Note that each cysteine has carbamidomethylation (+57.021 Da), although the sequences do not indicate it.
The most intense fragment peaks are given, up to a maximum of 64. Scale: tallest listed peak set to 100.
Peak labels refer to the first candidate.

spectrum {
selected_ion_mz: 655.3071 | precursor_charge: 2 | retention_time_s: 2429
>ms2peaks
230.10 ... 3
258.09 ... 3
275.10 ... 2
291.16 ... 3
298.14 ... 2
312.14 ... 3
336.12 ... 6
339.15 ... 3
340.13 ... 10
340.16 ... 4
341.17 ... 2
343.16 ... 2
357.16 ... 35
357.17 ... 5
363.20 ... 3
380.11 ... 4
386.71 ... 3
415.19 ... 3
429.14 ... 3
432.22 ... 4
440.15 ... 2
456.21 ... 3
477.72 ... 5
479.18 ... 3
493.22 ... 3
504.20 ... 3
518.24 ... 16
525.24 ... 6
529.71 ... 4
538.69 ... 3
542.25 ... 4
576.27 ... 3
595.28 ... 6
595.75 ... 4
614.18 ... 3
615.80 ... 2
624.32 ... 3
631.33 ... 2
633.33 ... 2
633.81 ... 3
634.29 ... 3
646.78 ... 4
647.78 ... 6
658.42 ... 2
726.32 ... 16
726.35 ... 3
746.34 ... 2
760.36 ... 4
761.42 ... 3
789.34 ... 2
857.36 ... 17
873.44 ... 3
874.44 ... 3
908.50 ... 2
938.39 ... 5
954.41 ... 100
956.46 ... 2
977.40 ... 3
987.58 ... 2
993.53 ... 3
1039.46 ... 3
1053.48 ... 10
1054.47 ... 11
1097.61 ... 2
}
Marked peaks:
ion	m/z
y4+	518.24
y6+	760.36
y7+	873.44
b3+	336.12
Peptide matches:
- YGDTIEIPCNK [0.90]
Monoisotopic mass: 1308.6020 Da; Mass error: -1.8 ppm; Bonds covered: 4 of 10; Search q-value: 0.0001
Probably co-isolated: CPVPMMYQER/2 at m/z 655.79, with b2+ 258.09, b3+ 357.16, y4+ 595.28, y5+ 726.32, y7+ 954.41, y8+ 1053.48

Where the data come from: Proteins were proteolysed with trypsin. Instrument | timsTOF Pro.